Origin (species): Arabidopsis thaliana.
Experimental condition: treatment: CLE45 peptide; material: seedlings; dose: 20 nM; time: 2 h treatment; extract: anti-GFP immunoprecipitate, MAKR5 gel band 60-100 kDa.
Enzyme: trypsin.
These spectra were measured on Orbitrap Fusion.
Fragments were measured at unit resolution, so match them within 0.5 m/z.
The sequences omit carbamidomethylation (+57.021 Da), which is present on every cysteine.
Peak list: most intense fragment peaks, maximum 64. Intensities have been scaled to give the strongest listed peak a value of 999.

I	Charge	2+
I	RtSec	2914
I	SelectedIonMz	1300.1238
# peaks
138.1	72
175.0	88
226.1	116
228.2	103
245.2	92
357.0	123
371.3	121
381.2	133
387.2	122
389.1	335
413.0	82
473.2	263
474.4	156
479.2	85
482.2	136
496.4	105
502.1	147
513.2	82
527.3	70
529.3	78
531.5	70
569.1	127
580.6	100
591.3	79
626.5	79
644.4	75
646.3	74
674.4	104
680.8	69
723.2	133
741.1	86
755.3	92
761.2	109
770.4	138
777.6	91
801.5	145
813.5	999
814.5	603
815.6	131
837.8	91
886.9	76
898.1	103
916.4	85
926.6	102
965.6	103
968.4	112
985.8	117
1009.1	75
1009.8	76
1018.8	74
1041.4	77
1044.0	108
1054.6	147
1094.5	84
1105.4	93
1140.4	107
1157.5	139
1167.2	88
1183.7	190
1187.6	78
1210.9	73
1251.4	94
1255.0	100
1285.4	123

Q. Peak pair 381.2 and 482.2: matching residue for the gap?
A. A gap of 101.0 fits threonine (T), residue mass 101.0.

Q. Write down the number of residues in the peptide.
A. It has 22 residues.

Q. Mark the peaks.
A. 813.5 [y7], 814.5 [y7 isotope], 389.1 [b4], 1183.7 [y10], 1054.6 [y9], 502.1 [b5], 482.2 [y4], 381.2 [y3], 569.1 [y5], 1285.4 [b11-H2O], 371.3 [b4-H2O], 985.8 [y16(2+)], 926.6 [y8], 175.0 [b2]

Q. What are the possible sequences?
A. SSVDIQPEWNM[Oxidation]LEQIPFSTFSK, confident

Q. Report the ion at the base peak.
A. The m/z 813.5 peak is y7, meaning the last 7 residues (PFSTFSK), charge 1+.

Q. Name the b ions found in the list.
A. b2, b4 and b5.

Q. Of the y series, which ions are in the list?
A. y3, y4, y5, y7, y8, y9, y10 and y16.

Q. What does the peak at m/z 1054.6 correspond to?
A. At m/z 1054.6: y9, corresponding to the last 9 residues (QIPFSTFSK), charge 1+.